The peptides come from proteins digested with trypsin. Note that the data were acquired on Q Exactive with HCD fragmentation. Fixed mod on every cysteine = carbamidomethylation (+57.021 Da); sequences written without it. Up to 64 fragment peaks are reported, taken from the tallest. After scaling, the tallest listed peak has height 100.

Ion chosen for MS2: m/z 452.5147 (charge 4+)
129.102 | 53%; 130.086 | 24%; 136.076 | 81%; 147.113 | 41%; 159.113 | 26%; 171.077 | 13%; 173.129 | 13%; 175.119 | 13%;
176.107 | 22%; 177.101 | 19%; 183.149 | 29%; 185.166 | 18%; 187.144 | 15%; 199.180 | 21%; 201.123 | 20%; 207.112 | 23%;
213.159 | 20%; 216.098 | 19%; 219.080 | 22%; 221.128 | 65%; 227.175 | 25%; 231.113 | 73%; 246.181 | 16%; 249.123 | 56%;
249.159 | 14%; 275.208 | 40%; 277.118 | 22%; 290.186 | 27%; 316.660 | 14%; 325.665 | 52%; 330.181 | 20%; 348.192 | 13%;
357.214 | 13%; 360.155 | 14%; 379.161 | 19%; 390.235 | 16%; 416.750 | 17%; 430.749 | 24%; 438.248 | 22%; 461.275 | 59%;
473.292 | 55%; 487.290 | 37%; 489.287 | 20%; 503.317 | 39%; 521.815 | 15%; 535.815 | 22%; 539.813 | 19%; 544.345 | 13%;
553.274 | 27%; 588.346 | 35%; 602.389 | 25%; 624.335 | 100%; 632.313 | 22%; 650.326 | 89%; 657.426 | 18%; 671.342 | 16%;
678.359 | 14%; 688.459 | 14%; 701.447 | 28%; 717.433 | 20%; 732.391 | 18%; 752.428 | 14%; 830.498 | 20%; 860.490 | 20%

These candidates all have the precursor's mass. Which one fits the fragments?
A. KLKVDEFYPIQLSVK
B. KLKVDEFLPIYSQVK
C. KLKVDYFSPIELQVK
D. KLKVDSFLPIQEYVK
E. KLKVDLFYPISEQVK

Option B, KLKVDEFLPIYSQVK.

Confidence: 99%
Fragment ions: y1-H2O (129.102), y1-NH3 (130.086), Y immonium (136.076), y1 (147.113), y2 (246.181), b6++ (357.214), internal-YSQ (379.161), b7++ (430.749), y4 (461.275), b8++ (487.290), b9++ (535.815), y5 (624.335), b7 (860.490)
Apparently also in the isolation window: EFTFEVVIDKK (3+, m/z 452.25): y2 (275.208), b2 (277.118), y3 (390.235), y4 (503.317), y5 (602.389), y7 (830.498)